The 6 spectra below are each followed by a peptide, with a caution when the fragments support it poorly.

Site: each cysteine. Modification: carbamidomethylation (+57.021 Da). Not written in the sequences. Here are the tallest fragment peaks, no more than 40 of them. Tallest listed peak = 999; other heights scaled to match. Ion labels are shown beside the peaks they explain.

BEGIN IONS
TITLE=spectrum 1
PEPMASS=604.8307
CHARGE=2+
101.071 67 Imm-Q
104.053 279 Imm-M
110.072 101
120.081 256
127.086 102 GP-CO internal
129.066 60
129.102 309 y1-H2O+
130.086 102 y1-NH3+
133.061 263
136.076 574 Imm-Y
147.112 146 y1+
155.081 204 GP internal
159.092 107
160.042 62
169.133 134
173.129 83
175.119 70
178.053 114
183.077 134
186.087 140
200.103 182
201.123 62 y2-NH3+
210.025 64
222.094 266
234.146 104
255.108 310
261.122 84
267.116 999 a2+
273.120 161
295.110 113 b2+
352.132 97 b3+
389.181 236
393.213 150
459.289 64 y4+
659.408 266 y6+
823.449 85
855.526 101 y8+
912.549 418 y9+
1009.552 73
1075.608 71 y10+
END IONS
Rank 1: MYGPVSIQLAK via the M+2 peak
How sure: 0.90
Monoisotopic mass: 1205.6478 Da

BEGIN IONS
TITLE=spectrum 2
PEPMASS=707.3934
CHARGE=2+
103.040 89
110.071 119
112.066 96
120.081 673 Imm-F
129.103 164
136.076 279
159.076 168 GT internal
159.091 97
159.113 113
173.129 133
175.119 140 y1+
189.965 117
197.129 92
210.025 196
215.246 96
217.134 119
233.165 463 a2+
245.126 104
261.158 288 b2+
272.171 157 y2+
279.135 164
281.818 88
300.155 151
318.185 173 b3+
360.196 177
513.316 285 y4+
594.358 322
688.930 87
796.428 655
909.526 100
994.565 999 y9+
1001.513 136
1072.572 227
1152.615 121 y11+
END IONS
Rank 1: LFGTPAAELLQPR via the M+1 peak
How sure: 0.90
Monoisotopic mass: 1411.7823 Da

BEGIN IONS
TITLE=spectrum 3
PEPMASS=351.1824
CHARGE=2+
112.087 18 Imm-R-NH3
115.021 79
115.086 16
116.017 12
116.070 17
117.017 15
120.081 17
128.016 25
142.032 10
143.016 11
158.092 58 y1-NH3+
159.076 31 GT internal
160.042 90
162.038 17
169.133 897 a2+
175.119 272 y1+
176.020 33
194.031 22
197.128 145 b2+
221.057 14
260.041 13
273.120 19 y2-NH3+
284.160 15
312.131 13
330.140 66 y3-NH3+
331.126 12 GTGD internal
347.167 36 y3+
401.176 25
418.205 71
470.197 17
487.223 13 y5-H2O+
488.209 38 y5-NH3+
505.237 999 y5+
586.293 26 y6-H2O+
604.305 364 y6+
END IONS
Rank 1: PVGTGDR
How sure: 0.95
Monoisotopic mass: 700.3504 Da

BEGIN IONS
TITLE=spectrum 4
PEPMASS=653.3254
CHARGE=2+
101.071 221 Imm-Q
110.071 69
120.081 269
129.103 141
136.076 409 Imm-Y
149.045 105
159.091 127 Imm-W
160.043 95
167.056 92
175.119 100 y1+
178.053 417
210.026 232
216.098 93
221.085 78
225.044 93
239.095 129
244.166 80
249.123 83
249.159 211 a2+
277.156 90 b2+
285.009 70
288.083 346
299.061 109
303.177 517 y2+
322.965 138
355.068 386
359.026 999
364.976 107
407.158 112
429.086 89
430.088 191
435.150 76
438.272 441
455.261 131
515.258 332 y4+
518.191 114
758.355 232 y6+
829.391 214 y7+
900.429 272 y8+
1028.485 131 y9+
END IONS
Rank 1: LYQAAGWPDQR via the M+1 peak
How sure: 0.99
Monoisotopic mass: 1303.6309 Da

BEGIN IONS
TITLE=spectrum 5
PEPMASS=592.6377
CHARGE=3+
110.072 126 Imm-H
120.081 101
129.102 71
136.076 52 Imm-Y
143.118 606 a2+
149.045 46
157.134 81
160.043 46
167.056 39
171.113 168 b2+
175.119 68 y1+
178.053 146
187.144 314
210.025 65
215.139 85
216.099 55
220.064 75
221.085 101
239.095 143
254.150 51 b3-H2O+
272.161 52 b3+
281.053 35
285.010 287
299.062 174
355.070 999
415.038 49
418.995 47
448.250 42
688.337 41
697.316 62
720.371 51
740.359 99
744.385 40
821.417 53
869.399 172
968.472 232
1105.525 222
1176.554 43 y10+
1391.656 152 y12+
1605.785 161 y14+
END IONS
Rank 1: GITINTSHVEYD(+14.02)SAVR
How sure: 0.15
Not ruled out: GITINTSHVE(+14.02)YDSAVR (prob. 0.10)

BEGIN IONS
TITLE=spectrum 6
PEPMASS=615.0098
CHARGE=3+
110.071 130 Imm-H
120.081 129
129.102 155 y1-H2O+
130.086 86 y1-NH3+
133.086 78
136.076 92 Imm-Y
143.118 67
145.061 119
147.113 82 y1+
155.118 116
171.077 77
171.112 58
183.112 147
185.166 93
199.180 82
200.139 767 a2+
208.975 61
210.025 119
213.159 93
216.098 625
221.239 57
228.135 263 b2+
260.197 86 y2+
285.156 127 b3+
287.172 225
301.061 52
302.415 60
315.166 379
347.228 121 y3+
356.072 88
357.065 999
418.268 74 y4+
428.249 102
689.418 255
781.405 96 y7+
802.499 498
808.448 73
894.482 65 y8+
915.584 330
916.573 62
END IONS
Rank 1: NLGVGIAHSVIAYEASLK via the M+1 peak
How sure: 0.90
Monoisotopic mass: 1841.0047 Da

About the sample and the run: Proteolysis: trypsin. Measurements were performed with Orbitrap Fusion as the instrument. Multiply charged fragments may be listed at their singly charged m/z, since the data were charge-deconvoluted.